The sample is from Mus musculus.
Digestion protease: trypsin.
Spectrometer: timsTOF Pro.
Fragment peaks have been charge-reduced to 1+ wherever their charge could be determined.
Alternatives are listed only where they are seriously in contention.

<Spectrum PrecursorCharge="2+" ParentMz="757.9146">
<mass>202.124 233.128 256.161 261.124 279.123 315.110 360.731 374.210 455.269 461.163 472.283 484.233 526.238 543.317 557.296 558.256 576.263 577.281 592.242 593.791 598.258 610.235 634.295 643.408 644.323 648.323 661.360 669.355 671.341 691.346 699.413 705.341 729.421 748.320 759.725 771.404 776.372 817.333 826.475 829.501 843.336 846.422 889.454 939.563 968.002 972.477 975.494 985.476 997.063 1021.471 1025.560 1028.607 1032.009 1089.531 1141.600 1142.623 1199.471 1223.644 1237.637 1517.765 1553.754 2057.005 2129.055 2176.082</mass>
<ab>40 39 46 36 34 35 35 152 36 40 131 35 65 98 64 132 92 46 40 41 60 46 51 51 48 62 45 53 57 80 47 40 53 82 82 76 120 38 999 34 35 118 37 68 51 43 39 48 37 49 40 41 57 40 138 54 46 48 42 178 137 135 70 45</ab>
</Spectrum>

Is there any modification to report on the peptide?
Yes, namely oxidation on M1.

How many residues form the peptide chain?
14 residues long.

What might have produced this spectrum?
M[Oxidation]LIDSIPSVAPTVR
Certainty: confident

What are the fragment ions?
y4 (472.283) | y5 (543.317) | y7 (729.421) | y8 (826.475) | y9 (939.563) | y11 (1141.600) | b2 (261.124) | b3 (374.210) | b5 (576.263) | y4-NH3 (455.269) | b5-H2O (558.256) | b6-H2O (671.341) | b12-H2O (1223.644) | a2 (233.128)

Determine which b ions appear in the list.
b2, b3 and b5.

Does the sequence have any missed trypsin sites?
None.